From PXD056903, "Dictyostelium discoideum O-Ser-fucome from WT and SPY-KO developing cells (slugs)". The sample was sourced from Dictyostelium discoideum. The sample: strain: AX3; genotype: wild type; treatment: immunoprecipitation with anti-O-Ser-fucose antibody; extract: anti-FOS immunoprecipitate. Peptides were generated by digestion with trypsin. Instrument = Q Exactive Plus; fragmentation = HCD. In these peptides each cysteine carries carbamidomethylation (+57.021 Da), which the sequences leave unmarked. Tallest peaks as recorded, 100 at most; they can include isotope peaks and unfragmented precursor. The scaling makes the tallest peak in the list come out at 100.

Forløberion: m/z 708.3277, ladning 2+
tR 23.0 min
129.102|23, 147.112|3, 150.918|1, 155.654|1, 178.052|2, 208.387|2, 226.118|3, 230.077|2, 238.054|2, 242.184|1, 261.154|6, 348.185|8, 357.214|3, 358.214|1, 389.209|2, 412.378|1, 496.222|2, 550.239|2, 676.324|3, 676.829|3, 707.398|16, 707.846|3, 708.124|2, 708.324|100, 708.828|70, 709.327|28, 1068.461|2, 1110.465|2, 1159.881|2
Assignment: KLDNM[Oxidation]FTSDSNK
Posterior probability: 0.99
Modifications: oxidation on M5; Chemical formula: C58H94N16O23S; Theoretical neutral mass: 1414.6398 Da; Protein: Nuclear pore complex protein DDB_G0274915 (DDB_G0274915, Q555D2); Location: 612-623; Measured neutral mass: 1414.641 Da; Order not shown by the fragments: K1-L2, N4-T7, S8-D9
Marked peaks: 708.324: parent++ | 708.828: parent++ iso1 | 709.327: parent++ iso2 | 129.102: y1-H2O | 348.185: y3 | 261.154: y2 | 676.324: parent-CH4SO++ | 147.112: y1 | 357.214: b3 | 676.829: parent-CH4SO++ iso1 | 1068.461: b9 | 550.239: y5 | 1110.465: y10-CH4SO | 242.184: b2 | 358.214: b3 iso1